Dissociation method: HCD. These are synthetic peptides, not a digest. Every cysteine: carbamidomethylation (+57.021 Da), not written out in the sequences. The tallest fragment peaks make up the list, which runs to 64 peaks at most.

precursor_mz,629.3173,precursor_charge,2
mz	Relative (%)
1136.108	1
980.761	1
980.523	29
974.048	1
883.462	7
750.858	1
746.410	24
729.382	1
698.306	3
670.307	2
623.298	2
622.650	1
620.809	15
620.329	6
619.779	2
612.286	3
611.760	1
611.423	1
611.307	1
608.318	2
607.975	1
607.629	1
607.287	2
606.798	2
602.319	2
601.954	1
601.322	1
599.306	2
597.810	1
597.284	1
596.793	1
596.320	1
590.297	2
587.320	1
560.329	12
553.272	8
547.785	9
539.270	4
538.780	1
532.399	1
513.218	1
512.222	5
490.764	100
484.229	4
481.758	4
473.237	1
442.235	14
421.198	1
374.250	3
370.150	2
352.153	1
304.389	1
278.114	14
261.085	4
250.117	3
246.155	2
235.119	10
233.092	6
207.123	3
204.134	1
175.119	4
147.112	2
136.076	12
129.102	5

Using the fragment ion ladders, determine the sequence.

The neutral mass is 1256.620 Da for the 2+ precursor at m/z 629.3173.

y series from the C-terminal end, starting value H2O + H+ (19.018):
y1 175.119: +156.101 = R
y2 246.155: +71.036 = A
y3 374.250: +128.095 = K
y4 560.329: +186.079 = W
y5 746.410: +186.081 = W
y6 883.462: +137.052 = H
y7 980.523: +97.061 = P
From the final y ion to the full peptide (MH+): 277.10 = tentatively N + Y, order unknown

b ions, from the N-terminus, starting at a proton (1.007):
b2 278.114: +277.107 = tentatively N + Y, order unknown
b4 512.222: +234.108 = tentatively A + Y, or F + S, or H + P, order unknown
b5 698.306: +186.084 = W

Result: [277.107]PHWWKAR, incomplete where a mass is shown.

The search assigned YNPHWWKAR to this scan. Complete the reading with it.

YN accounts for the 277.107 gap (calc. 277.106).
Peptide mass: 1256.620 Da (calculated).

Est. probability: 0.99
Peak annotations:
| m/z | ion |
|---|---|
| 136.076 | imm Y |
| 175.119 | y1 |
| 207.123 | PH-CO internal |
| 235.119 | PH internal |
| 246.155 | y2 |
| 250.117 | a2 |
| 261.085 | b2-NH3 |
| 278.114 | b2 |
| 374.250 | y3 |
| 421.198 | PHW internal |
| 442.235 | y6++ |
| 484.229 | a4 |
| 490.764 | y7++ |
| 512.222 | b4 |
| 539.270 | y8-NH3++ |
| 547.785 | y8++ |
| 560.329 | y4 |
| 620.809 | precursor-NH3++ |
| 670.307 | a5 |
| 698.306 | b5 |
| 729.382 | y5-NH3 |
| 746.410 | y5 |
| 883.462 | y6 |
| 980.523 | y7 |